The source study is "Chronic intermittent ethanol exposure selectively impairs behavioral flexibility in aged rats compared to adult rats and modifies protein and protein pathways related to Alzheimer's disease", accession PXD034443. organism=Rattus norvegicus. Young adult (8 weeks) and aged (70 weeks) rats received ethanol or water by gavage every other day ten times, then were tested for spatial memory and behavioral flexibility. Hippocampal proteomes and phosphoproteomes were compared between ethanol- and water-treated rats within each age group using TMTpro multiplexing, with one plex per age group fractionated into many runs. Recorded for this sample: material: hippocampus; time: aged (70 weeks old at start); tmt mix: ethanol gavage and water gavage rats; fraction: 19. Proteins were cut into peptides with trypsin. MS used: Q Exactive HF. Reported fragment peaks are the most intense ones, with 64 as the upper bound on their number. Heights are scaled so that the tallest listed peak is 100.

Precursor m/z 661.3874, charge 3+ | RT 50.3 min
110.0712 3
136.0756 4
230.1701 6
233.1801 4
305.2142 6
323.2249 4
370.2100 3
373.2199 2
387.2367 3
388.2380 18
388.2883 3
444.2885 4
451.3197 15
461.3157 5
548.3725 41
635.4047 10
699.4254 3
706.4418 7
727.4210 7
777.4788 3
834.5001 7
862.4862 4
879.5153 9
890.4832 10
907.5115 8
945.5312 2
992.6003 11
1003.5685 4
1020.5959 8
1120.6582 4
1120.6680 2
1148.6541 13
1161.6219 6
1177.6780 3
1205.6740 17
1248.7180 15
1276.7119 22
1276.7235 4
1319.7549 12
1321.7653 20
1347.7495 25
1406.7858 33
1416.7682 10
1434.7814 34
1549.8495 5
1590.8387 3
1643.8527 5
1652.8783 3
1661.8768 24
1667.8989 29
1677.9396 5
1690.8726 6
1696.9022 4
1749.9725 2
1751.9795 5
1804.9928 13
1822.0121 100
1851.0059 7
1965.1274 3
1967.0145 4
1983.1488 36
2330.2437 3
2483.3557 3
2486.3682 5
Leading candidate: [+304.2071]-RPWYIQGAASPK[+304.2071] (99%)
Explained intensity: 50%
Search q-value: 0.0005
Order not shown by the fragments: P2-Y4
Peak labels: 136.0756 immonium Y; 305.2142 tag ion; 370.2100 int IQGA; 451.3197 y(1); 461.3157 b(1); 548.3725 y(2); 635.4047 y(3); 706.4418 y(4); 727.4210 b(3)-NH3; 777.4788 y(5); 834.5001 y(6); 879.5153 a(4); 890.4832 b(4)-NH3; 907.5115 b(4); 945.5312 y(7)-NH3; 992.6003 a(5); 1003.5685 b(5)-NH3; 1020.5959 b(5); 1120.6582 a(6); 1148.6541 b(6); 1177.6780 a(7); 1205.6740 b(7); 1248.7180 a(8); 1276.7119 b(8); 1319.7549 a(9); 1347.7495 b(9); 1406.7858 y(10)-H2O; 1416.7682 b(10)-H2O; 1434.7814 b(10)